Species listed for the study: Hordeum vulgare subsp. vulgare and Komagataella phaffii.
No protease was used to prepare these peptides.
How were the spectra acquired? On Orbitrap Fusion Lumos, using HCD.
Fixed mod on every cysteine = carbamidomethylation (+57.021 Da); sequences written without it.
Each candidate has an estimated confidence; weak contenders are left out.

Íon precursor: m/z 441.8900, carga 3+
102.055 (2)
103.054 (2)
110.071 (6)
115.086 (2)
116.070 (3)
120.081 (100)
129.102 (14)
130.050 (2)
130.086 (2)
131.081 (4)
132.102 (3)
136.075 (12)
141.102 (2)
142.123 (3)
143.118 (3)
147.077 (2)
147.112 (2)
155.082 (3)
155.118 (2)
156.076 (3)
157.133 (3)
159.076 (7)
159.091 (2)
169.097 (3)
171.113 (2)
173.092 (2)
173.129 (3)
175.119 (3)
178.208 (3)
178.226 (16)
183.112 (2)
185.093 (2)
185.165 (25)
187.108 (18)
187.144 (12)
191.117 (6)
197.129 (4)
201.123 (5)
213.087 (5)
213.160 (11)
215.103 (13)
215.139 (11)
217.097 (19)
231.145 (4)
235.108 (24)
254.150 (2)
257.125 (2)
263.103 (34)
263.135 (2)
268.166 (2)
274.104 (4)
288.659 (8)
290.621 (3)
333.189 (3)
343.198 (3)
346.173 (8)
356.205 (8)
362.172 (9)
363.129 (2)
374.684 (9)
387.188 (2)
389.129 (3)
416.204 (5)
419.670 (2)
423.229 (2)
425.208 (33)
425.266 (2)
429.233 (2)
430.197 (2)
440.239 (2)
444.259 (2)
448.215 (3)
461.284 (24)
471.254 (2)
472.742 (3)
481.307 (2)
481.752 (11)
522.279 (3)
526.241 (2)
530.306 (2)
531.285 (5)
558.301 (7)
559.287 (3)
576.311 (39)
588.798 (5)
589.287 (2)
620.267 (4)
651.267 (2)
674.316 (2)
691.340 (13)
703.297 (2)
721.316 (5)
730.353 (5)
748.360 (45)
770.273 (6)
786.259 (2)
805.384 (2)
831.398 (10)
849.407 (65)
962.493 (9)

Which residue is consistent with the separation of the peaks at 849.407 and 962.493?
The residue matching the gap of 113.086 is leucine or isoleucine (L/I), residue mass 113.084.

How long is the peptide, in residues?
Residues: 12.

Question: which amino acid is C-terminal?
Lysine (K).

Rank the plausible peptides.
- FDVITGDDGRTK (confidence 0.99)

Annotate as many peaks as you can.
y2-NH3++ (116.070), imm F (120.081), y1-H2O (129.102), y1-NH3 (130.086), int TG-CO (131.081), y1 (147.112), int TG (159.076), int VI-CO (185.165), int DV-CO (187.108), int IT-CO (187.144), int IT-H2O (197.129), int VI (213.160), int DV (215.103), int IT (215.139), y4++ (231.145), a2 (235.108), b2 (263.103), int TGD (274.104), y5++ (288.659), y6++ (346.173), b3 (362.172), y7++ (374.684), int ITGD (387.188), int TGDD (389.129), y8-H2O++ (416.204), y8++ (425.208), int DVIT (429.233), y4-NH3 (444.259), y4 (461.284), y9-H2O++ (472.742), y9++ (481.752), y10-H2O++ (522.279), y10++ (531.285), y5-NH3 (559.287), y11++ (588.798), y6-NH3 (674.316), y6 (691.340), b7 (748.360), y8-H2O (831.398), y8 (849.407), y9 (962.493)